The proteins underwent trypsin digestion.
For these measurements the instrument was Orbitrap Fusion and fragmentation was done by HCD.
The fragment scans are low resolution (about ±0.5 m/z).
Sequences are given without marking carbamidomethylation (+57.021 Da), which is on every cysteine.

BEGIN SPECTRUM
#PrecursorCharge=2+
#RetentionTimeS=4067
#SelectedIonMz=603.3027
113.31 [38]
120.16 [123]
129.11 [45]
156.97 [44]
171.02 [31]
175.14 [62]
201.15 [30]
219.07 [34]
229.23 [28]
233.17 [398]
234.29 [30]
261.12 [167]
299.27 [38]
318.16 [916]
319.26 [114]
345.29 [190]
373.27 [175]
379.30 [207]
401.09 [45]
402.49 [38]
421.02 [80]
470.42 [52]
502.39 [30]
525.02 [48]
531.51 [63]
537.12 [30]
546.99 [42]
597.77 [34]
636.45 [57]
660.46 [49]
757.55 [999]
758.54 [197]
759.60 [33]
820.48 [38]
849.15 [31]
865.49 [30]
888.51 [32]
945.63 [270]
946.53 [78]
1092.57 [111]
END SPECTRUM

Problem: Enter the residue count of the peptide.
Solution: 11 residues long.

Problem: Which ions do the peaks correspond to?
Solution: 175.14 (y1+), 345.29 (y3+), 531.51 (y5+), 660.46 (y6+), 757.55 (y7+), 379.30 (y7++), 888.51 (y8+), 945.63 (y9+), 1092.57 (y10+), 546.99 (y10++), 261.12 (b2+), 318.16 (b3+), 233.17 (a2+), 120.16 (imm F), 758.54 (y7+ isotope), 946.53 (y9+ isotope)

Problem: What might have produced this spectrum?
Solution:
#1 IFGMPEADGIR, probability 99%